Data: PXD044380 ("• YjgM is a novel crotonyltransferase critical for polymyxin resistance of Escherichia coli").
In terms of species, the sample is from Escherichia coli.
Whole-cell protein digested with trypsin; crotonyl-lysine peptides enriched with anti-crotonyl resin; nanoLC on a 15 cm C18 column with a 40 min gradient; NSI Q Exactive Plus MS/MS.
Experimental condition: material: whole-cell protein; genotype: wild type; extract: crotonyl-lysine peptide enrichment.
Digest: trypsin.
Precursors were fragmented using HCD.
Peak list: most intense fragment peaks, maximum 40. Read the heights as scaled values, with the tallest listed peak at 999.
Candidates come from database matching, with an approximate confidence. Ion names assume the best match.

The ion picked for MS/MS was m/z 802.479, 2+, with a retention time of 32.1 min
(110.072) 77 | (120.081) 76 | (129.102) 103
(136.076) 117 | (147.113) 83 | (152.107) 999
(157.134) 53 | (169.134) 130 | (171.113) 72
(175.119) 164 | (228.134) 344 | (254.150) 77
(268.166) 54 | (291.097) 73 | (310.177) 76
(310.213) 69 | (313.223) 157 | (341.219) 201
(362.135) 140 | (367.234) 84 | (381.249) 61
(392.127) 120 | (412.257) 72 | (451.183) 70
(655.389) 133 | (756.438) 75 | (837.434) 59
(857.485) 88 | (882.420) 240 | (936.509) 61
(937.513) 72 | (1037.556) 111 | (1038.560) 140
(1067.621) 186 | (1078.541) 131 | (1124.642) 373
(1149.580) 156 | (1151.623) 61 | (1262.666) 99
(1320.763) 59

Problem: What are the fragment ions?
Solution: y1 at 175.119; y7 at 655.389; y8 at 756.438; y9 at 857.485; y11 at 1067.621; y12 at 1124.642; y13 at 1320.763; b2 at 171.113; GGI internal at 228.134; PVG internal at 254.150; GPL internal at 268.166; IK[+68.0262]G internal at 367.234; AIK[+68.0262] internal at 381.249

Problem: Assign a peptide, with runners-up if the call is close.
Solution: VAIK[+68.0262]GPLTTPVGGGIR
Estimated confidence: 99%